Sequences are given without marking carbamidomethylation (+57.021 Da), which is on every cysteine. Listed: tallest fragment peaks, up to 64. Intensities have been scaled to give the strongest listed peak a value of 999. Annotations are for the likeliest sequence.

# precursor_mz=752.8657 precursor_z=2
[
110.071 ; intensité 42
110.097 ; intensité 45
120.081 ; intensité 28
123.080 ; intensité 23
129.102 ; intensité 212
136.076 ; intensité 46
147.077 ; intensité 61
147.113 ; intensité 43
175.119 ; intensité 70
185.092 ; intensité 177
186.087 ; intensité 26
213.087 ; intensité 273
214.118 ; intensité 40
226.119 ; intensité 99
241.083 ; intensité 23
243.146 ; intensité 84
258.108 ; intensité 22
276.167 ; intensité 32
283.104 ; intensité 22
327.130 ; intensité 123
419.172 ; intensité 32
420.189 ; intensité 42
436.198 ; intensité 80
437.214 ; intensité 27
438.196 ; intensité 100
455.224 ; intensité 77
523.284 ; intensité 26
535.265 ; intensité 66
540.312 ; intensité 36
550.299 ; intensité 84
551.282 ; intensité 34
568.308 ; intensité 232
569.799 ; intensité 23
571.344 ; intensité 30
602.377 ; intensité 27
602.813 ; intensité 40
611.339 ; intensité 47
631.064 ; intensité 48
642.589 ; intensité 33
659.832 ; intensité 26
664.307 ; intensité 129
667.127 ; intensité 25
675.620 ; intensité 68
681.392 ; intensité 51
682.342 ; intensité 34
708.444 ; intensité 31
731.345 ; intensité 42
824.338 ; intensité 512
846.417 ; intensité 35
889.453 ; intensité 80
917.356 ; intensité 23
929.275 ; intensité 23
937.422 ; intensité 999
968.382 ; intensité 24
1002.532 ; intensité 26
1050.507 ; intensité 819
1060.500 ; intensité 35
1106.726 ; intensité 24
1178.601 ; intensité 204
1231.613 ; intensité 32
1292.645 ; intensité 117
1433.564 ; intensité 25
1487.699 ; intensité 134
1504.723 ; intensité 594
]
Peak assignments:
y1 +R	175.119
y2 +T	276.167
y3 +C	436.198
y4 +V	535.265
y5 +E	664.307
y6 +C	824.338
y7 +L	937.422
y8 +L	1050.507
y9 +K	1178.601
y10 +N	1292.645
y11++ +A	682.342
b2 +[Delta:H(2)C(2)]-DA	213.087
b3 +N	327.130
b4 +K	455.224
b5 +L	568.308
b6 +L	681.392
y3-NH3	419.172
b4-H2O	437.214
b4-NH3	438.196
b5-H2O	550.299
b5-NH3	551.282
a2	185.092
a5	540.312
parent	1504.723
int AN	186.087
int NK	243.146
Candidates:
1. [Delta:H(2)C(2)]-DANKLLCEVCTR (85%)
Calculated monoisotopic mass: 1503.7174 Da; Intensity explained: 75%; Bond coverage: 11 of 11; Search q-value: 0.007; Residues whose order the peaks leave open: none

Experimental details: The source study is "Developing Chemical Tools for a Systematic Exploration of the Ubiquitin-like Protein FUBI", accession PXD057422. Sample: Homo sapiens. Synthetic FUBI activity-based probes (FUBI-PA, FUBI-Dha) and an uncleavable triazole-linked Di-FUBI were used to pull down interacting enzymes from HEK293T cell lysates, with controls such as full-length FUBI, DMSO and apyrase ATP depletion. Recorded for this sample: strain: HEK293T; material: cell lysate pulldown; extract: neutravidin affinity pulldown. Proteolysis: trypsin. MS instrument: Orbitrap Exploris 480. Fragments with a clear isotope pattern were recalculated as singly charged ions.